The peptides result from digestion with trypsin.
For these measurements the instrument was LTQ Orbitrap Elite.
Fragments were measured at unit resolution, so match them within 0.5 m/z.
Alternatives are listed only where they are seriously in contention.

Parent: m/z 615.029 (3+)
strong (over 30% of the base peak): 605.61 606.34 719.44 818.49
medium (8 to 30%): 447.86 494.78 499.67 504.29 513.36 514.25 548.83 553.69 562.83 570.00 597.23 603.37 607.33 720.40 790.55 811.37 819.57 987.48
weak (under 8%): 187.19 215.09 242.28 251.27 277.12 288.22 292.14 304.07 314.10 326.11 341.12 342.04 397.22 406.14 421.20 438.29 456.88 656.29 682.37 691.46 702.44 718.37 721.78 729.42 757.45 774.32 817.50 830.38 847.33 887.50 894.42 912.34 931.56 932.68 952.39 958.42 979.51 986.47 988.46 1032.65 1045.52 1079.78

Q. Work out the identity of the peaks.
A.
* 606.34 = y6
* 719.44 = y7
* 818.49 = y8
* 931.56 = y9
* 1032.65 = y10
* 292.14 = b2
* 421.20 = b3
* 277.12 = b4++
* 682.37 = b5
* 811.37 = b6
* 513.36 = b8++
* 562.83 = b9++
* 790.55 = b14++
* 894.42 = b7-H2O
* 447.86 = b7-H2O++
* 504.29 = b8-H2O++
* 553.69 = b9-H2O++
* 607.33 = y6 iso1
* 720.40 = y7 iso1
* 819.57 = y8 iso1
* 932.68 = y9 iso1

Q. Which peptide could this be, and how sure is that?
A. R(+6.02)EEK(+4.03)EETLVIPSTGIK(+4.03) (0.99)

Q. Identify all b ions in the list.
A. b2, b3, b4, b5, b6, b8, b9 and b14.

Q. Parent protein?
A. Protein LTV1 homolog (LTV1, Q96GA3), residues 93 to 108.

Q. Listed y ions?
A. y6, y7, y8, y9 and y10.

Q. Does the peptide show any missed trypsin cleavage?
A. None.